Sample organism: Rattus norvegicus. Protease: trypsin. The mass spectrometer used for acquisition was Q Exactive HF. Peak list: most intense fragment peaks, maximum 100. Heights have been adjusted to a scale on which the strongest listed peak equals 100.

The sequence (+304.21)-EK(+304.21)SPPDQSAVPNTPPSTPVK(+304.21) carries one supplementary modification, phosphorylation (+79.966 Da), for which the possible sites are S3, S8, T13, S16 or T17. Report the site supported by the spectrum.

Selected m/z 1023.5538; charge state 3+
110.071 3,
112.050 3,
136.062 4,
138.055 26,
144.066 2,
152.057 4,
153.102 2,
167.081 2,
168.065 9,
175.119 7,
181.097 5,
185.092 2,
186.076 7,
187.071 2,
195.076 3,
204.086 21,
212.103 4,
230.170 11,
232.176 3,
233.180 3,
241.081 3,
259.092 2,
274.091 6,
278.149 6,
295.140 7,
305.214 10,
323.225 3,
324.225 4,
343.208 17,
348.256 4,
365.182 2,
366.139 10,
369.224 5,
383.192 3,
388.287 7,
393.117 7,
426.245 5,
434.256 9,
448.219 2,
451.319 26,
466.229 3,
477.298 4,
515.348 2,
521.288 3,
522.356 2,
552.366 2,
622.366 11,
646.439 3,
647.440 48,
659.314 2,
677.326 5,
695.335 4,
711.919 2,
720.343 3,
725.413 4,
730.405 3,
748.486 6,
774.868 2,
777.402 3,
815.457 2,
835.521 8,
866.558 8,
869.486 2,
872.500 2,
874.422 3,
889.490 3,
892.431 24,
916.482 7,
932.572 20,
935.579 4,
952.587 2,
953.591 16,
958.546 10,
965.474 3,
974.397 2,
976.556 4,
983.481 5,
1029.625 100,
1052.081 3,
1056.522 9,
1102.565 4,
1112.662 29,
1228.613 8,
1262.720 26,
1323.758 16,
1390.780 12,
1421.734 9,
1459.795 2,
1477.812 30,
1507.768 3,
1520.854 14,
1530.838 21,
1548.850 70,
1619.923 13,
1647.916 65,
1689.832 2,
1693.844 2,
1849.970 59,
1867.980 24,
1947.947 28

The answer is T13, corresponding to (+304.21)-EK(+304.21)SPPDQSAVPNT(+79.97)PPSTPVK(+304.21). The assignment to T13 agrees with y5 at 835.521, y6 at 932.572 and y7 at 1029.625, while the assignment to S16 does not. It is T13, and not T17, that fits y5 at 835.521, y6 at 932.572 and y7 at 1029.625. Compatible with b8 at 1477.812, b9 at 1548.850 and b10 at 1647.916: T13. Not compatible: S8.

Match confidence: confident, 99%
Ion assignments:
ion	m/z
y7	1029.625
b9	1548.850
b10	1647.916
y3	647.440
b8	1477.812
y8-H3PO4	1112.662
y1	451.319
b6	1262.720
b9-H2O	1530.838
y6	932.572
b3	953.591
y10-H3PO4	1323.758
a9	1520.854
a10	1619.923
b7	1390.780
tag ion	305.214
y10	1421.734
b1	434.256
y5	835.521
b2	866.558
PNT(+79.97) internal	393.117
y4	748.486
b3-H2O	935.579
PN internal	212.103
y3^2	324.225
b3^2	477.298
b8-H2O^2	730.405
PPST internal	383.192
b10-H2O^2	815.457
SP-H2O internal	167.081
b8-H2O	1459.795
y11-H3PO4^2	711.919
SP internal	185.092